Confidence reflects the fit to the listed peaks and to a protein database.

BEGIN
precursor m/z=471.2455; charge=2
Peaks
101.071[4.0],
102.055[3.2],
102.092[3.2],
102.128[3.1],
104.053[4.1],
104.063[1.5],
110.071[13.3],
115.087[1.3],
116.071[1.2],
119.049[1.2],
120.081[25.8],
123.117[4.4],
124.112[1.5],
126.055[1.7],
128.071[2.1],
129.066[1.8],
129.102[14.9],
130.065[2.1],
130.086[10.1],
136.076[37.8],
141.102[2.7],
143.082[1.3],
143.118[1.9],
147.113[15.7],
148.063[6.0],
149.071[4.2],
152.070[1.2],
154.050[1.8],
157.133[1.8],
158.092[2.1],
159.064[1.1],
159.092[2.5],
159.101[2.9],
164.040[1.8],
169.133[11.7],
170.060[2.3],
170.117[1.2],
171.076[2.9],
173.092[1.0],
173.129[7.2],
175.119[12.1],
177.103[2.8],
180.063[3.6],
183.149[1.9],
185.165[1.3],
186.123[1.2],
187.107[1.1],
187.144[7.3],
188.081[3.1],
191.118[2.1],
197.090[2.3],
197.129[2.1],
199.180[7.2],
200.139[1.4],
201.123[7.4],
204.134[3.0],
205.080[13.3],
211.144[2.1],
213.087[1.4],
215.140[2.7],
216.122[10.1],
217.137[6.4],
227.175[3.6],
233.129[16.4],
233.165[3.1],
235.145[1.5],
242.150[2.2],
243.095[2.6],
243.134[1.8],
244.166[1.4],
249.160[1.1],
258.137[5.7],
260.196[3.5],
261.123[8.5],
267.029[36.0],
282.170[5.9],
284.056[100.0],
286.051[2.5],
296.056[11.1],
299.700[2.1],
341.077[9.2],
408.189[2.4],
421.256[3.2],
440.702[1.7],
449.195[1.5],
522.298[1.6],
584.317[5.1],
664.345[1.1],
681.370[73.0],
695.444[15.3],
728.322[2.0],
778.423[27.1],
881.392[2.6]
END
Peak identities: 175.119 [y1]; 421.256 [y3]; 584.317 [y4]; 681.370 [y5]; 778.423 [y6]; 261.123 [b2]; 158.092 [y1-17]; 664.345 [y5-17]; 233.129 [a2]; 408.189 [PYF internal]; 120.081 [imm(F)]; 136.076 [imm(Y)]
Suggested sequence: YPPYFVR
ID confidence: probable, 95%
Elemental formula: C48H64N10O10
Calculated mass: 940.4807 Da
Bond coverage: 5 of 6
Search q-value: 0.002
From protein: Y-box-binding protein 1 (ybx1, B5DE31)
Position in protein: 180-186
Taxon: Danio rerio
Residues whose order the peaks leave open: F5-V6

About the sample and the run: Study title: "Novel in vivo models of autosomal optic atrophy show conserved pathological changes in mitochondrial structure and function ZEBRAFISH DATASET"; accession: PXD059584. The sample was sourced from Danio rerio. Sample details: material: larval heads. Proteins were cut into peptides with trypsin. The instrument in this experiment was Q Exactive. Fragment m/z values are singly charged equivalents where a charge could be assigned, and as recorded otherwise.